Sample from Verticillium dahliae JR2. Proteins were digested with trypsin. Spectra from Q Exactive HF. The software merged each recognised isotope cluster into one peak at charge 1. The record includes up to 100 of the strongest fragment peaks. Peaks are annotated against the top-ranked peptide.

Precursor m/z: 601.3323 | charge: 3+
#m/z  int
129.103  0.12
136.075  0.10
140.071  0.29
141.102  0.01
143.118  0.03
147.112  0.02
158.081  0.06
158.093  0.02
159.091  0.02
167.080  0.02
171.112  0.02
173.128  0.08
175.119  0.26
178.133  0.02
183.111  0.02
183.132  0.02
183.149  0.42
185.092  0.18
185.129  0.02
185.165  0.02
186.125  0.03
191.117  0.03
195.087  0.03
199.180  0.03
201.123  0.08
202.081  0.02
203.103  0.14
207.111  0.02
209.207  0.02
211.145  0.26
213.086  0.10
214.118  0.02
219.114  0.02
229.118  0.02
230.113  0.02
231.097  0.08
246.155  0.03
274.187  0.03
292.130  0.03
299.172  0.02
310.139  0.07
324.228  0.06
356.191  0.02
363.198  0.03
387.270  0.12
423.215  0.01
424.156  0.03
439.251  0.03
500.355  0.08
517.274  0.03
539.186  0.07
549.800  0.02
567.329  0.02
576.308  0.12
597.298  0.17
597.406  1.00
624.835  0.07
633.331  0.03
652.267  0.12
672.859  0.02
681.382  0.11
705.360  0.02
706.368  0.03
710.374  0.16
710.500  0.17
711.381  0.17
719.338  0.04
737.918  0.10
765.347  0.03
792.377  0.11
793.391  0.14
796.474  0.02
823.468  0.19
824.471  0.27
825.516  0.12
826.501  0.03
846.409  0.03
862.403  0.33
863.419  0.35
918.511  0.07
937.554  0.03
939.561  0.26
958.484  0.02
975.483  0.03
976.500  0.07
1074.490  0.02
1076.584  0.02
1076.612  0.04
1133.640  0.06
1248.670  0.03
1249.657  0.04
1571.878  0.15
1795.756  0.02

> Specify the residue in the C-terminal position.
That is arginine (R).

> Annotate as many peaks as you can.
175.119  y1+
274.187  y2+
387.270  y3+
500.355  y4+
597.406  y5+
710.500  y6+
825.516  y7+
939.561  y8+
1076.612  y9+
1133.640  y10+
567.329  y10++
1248.670  y11+
624.835  y11++
681.382  y12++
737.918  y13++
1571.878  y14+
231.097  b2+
863.419  b8+
158.093  y1-NH3+
672.859  y12-NH3++
213.086  b2-H2O+
310.139  b3-H2O+
423.215  b8-H2O++
1074.490  b10-H2O+
203.103  a2+
183.149  internal-PL-CO
195.087  internal-GH
201.123  internal-ID-CO
211.145  internal-PL
229.118  internal-ID
324.228  internal-PLI
424.156  internal-DGHN
439.251  internal-PLID
633.331  internal-PLIDGH

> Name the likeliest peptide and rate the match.
* ETPLIDGHNDLPILVR | secure

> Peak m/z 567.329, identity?
The peak at m/z 567.329 comes from y10++, that is, the last 10 residues (GHNDLPILVR), charge 2+.

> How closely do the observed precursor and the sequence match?
The calculated m/z is 601.3317, so the error is +0.9 ppm.

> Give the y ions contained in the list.
y1, y2, y3, y4, y5, y6, y7, y8, y9, y10, y11, y12, y13 and y14.